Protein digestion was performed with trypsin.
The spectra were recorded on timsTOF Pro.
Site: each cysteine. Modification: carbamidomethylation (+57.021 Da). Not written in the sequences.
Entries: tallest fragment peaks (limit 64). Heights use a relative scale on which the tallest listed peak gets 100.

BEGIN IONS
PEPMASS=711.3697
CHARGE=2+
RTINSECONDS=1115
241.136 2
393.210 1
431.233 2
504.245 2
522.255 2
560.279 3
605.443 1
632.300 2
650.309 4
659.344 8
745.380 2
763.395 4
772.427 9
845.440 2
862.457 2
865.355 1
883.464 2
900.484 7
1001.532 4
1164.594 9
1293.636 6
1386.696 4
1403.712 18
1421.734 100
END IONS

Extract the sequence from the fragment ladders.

Neutral mass 1420.725 Da (precursor m/z 711.3697, 2+).

The y series is read from the C-terminus and starts from water plus a proton (19.018):
y 431.233: +412.215 = residues left unassigned
y 560.279: +129.046 = E
y 659.344: +99.065 = V
y 772.427: +113.083 = L/I
y 900.484: +128.057 = Q
y 1001.532: +101.048 = T
y 1164.594: +163.062 = Y
y 1293.636: +129.042 = E
From the end of the y ladder to the whole peptide (MH+): 128.10 = K

b series from the N-terminal end, starting value H+ (1.007):
b 522.255: +521.248 = residues left unassigned
b 650.309: +128.054 = Q
b 763.395: +113.086 = L/I
b 862.457: +99.062 = V

Partial sequence: KEYTQLVE{412.215}. Each L may be isoleucine.

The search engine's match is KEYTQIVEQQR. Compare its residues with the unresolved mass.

412.215 Da is QQR, whose residues add up to 412.218.
Calculated mass 1420.731 Da; observed 1420.725 Da.

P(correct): 99%
Annotated peaks:
393.21,a(3)
431.23,y(3)
504.25,b(4)-H2O
522.26,b(4)
560.28,y(4)
632.30,b(5)-H2O
650.31,b(5)
659.34,y(5)
745.38,b(6)-H2O
763.40,b(6)
772.43,y(6)
845.44,b(7)-NH3
862.46,b(7)
883.46,y(7)-NH3
900.48,y(7)
1001.53,y(8)
1164.59,y(9)
1293.64,y(10)
1421.73,prec